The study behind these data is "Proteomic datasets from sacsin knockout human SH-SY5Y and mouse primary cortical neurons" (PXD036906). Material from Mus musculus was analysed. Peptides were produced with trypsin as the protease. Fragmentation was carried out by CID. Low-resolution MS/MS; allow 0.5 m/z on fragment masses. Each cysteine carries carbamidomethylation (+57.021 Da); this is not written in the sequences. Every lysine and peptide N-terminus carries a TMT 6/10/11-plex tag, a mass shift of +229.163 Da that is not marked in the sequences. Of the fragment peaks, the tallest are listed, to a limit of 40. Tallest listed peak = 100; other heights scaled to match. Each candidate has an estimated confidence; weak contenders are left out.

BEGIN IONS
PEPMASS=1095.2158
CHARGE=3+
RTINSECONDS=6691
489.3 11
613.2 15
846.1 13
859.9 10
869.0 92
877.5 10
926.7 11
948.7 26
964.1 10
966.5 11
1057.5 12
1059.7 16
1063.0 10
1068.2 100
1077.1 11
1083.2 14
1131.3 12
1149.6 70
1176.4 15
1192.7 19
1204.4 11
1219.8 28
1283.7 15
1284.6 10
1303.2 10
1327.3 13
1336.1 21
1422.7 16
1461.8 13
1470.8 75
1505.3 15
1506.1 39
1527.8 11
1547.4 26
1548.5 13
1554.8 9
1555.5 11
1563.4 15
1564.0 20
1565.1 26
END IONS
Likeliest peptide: NPFEESSEPWDSSMNLFSKPIEVR
Est. probability: 99%
PTMs: only the fixed ones
Elemental formula: C141[13C]8H225N33[15N]2O46S
Monoisotopic mass: 3282.6273 Da
Bond coverage: 10 of 23
Precursor neutral mass: 3282.626 Da
Residues the ladder does not order: P2-E5, S7-E8, P9-D11, S12-L16, S18-K19, P20-E22
Annotation: 613.2 [y5]; 846.1 [b5]; 859.9 [y13-H2O^2]; 869.0 [y13^2]; 926.7 [y14^2 or b14^2]; 1057.5 [y7]; 1068.2 [y16^2]; 1131.3 [b8-H2O]; 1149.6 [b8]; 1176.4 [y18^2]; 1204.4 [y8]; 1219.8 [y19^2]; 1327.3 [b19-H2O^2]; 1336.1 [b19^2]; 1461.8 [y23-H2O^2]; 1470.8 [y23^2]; 1506.1 [b22^2]; 1547.4 [b11]; 1548.5 [b11 13C]; 1555.5 [b23^2]